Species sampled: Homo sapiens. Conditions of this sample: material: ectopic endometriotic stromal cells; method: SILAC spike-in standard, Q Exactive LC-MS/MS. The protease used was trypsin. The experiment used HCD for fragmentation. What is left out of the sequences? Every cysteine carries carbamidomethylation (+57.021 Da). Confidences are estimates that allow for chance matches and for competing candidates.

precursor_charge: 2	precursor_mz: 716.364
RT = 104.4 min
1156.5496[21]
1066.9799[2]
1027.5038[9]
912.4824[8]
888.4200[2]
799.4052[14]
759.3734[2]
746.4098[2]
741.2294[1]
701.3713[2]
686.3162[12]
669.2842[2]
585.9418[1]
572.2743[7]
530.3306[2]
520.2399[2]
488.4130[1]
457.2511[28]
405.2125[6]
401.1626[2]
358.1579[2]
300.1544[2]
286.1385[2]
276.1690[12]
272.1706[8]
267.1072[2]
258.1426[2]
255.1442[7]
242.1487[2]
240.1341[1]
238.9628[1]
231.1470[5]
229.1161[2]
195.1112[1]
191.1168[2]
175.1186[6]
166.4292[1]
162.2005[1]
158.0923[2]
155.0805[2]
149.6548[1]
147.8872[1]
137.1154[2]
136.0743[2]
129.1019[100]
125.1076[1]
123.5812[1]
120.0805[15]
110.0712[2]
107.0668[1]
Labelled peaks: Imm-F (120.08) | y1-17 (158.09) | y1 (175.12) | internal-DL (229.12) | internal-KE-18 (240.13) | y2-17 (255.14) | internal-KE (258.14) | y2 (272.17) | b2 (276.17) | internal-EDL (358.16) | b3 (405.21) | y4 (457.25) | b4 (520.24) | y5 (572.27) | y6-17 (669.28) | y6 (686.32) | b6 (746.41) | y7 (799.41) | y8 (912.48) | y9 (1027.50) | y10 (1156.55)
Best candidate: FKEDLLNN[+0.9840]GQPR
Estimated confidence: 0.98
Modifications: deamidation on N8
Chemical formula: C62H98N18O21
Matched intensity: 53%
Bond coverage: 9 of 11
Source protein: Palladin (PALLD, Q8WX93)
Location: 914-925
Organism: Homo sapiens
Order taken from the database: F1-K2, G9-Q10